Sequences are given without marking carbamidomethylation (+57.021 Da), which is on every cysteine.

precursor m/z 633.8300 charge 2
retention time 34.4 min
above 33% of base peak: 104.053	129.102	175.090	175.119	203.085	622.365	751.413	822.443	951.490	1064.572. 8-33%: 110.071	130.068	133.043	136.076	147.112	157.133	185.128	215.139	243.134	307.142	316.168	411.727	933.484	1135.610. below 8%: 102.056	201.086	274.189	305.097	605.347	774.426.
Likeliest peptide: MALEAEGYKVR
Confidence in the match: 99%
Also possible: none in contention
Modified residues: none | Elemental formula: C55H91N15O17S | Theoretical neutral mass: 1265.6438 Da | Mass error: +1.3 ppm | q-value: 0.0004
Fragment annotation: 102.056 imm E; 104.053 imm M; 136.076 imm Y; 157.133 internal-AL-CO; 175.090 a2; 175.119 y1; 185.128 internal-AL; 201.086 internal-EA; 203.085 b2; 215.139 internal-LE-CO; 243.134 internal-LE; 274.189 y2; 316.168 b3; 411.727 y7++; 605.347 y5-NH3; 622.365 y5; 751.413 y6; 822.443 y7; 933.484 y8-H2O; 951.490 y8; 1064.572 y9; 1135.610 y10

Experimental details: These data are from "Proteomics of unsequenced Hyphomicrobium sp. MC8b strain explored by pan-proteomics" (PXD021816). The sample was obtained from Hyphomicrobium sp. MC8b. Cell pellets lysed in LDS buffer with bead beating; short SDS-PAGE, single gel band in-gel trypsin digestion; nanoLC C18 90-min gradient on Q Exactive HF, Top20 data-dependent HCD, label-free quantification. Experimental condition: strain: MC8b; material: cells; medium: mineral minimal medium; time: exponential phase; genome: PRJEB40967. Peptides were produced with trypsin as the protease. Run on Q Exactive HF.